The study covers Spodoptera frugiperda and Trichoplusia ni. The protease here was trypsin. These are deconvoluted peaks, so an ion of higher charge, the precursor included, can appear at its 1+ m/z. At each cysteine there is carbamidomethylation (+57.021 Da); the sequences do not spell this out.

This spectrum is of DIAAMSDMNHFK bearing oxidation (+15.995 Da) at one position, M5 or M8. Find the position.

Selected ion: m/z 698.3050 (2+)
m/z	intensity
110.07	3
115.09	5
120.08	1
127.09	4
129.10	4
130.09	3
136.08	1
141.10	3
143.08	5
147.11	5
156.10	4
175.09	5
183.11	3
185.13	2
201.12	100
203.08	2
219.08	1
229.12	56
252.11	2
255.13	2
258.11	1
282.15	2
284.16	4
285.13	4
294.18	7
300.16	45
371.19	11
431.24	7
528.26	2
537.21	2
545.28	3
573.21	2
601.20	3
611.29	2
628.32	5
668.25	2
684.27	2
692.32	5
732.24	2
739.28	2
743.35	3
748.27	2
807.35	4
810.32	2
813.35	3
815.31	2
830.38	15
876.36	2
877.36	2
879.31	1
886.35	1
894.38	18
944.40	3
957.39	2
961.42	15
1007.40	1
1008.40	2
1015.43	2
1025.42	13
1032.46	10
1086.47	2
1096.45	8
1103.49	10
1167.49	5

M8 bears the modification, and the peptide is DIAAMSDM[Oxidation]NHFK. Evidence: y5 at 692.32, y6 at 807.35 and y7 at 894.38. Fits M8. Does not fit M5.

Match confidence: very high, 99%
Annotation: 110.07 = Imm-H | 115.09 = int AA-28 | 120.08 = Imm-F | 129.10 = y1-18 | 130.09 = y1-17 | 143.08 = int AA | 147.11 = y1 | 175.09 = int AM-28 | 185.13 = int IA | 201.12 = a2 | 203.08 = int AM | 219.08 = int MS | 229.12 = b2 | 252.11 = int NH | 282.15 = b3-18 | 285.13 = int HF | 294.18 = y2 | 300.16 = b3 | 371.19 = b4 | 431.24 = y3 | 528.26 = y4-17 | 545.28 = y4 | 628.32 = y5-64 | 692.32 = y5 | 743.35 = y6-64 | 807.35 = y6 | 830.38 = y7-64 | 876.36 = y7-18 | 877.36 = y7-17 | 894.38 = y7 | 961.42 = y8-64 | 1007.40 = y8-18 | 1008.40 = y8-17 | 1025.42 = y8 | 1032.46 = y9-64 | 1096.45 = y9 | 1103.49 = y10-64 | 1167.49 = y10